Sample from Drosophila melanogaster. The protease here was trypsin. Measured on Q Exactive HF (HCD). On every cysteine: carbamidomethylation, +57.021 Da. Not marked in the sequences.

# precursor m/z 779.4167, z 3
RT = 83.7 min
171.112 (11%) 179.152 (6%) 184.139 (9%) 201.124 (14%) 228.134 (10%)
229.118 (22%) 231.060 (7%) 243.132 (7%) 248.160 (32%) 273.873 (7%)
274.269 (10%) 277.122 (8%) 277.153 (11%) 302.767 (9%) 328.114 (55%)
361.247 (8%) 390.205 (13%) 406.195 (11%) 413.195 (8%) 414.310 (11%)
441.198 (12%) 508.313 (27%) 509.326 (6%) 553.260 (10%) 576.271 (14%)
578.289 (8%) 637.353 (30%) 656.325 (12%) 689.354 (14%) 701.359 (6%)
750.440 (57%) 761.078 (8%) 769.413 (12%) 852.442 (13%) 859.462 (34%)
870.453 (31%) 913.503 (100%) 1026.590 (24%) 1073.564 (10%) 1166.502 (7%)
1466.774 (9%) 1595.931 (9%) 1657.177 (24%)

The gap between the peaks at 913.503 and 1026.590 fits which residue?
Observed 113.087, residue mass 113.084, matched to leucine or isoleucine (L/I).

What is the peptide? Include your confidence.
AVVGEEALTPDDLLYLEFLTK
Estimated confidence: confident

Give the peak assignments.
171.112 = b2; 201.124 = int DL-CO; 229.118 = int DL; 231.060 = int DD; 243.132 = int LE; 248.160 = y2; 277.153 = int LY; 328.114 = int PDD; 361.247 = y3; 390.205 = int LEF; 406.195 = int YLE; 441.198 = int PDDL; 508.313 = y4; 637.353 = y5; 656.325 = b7; 750.440 = y6; 769.413 = b8; 852.442 = b9-H2O; 870.453 = b9; 913.503 = y7; 1026.590 = y8; 1466.774 = y12

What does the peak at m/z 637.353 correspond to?
m/z 637.353: y5, the last 5 residues (EFLTK), charge 1+.

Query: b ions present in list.
b2, b7, b8 and b9.